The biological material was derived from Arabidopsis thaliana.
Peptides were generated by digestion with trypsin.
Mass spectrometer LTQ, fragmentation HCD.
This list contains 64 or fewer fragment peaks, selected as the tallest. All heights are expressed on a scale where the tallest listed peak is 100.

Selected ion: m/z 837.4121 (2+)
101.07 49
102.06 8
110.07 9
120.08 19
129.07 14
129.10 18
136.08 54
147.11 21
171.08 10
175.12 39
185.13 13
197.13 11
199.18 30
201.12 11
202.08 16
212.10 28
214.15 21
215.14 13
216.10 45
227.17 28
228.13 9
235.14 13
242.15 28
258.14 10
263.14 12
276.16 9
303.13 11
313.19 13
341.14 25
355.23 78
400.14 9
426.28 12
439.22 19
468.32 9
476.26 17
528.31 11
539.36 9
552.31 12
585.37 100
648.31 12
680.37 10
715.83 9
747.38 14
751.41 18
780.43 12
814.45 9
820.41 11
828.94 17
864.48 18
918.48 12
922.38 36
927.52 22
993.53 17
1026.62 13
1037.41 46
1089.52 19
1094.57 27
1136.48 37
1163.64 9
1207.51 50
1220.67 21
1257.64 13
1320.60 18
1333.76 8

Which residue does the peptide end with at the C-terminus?
Lysine, symbol K.

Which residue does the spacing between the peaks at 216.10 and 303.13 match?
It works out to 87.03, which fits serine (S) (residue mass 87.03).

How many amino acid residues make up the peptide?
A total of 14 residues.

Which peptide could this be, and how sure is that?
TNSNYTELAQLYEK, 90%

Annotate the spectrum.
| m/z | ion |
|---|---|
| 147.11 | y1+ +K |
| 276.16 | y2+ +E |
| 439.22 | y3+ +Y |
| 552.31 | y4+ +L |
| 680.37 | y5+ +Q |
| 751.41 | y6+ +A |
| 864.48 | y7+ +L |
| 993.53 | y8+ +E |
| 1094.57 | y9+ +T |
| 1257.64 | y10+ +Y |
| 216.10 | b2+ +TN |
| 303.13 | b3+ +S |
| 129.10 | y1-H2O+ |
| 258.14 | y2-H2O+ |
| 400.14 | b4-NH3+ |
| 313.19 | int LAQ |
| 101.07 | imm Q |
| 102.06 | imm E |
| 136.08 | imm Y |

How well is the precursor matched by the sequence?
The calculated m/z comes out at 837.4045, for an error of +9.1 ppm.

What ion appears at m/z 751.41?
m/z: 751.41 | Ion: y6+ | Description: the last 6 residues (AQLYEK), charge 1+

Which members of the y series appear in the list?
y1, y2, y3, y4, y5, y6, y7, y8, y9 and y10.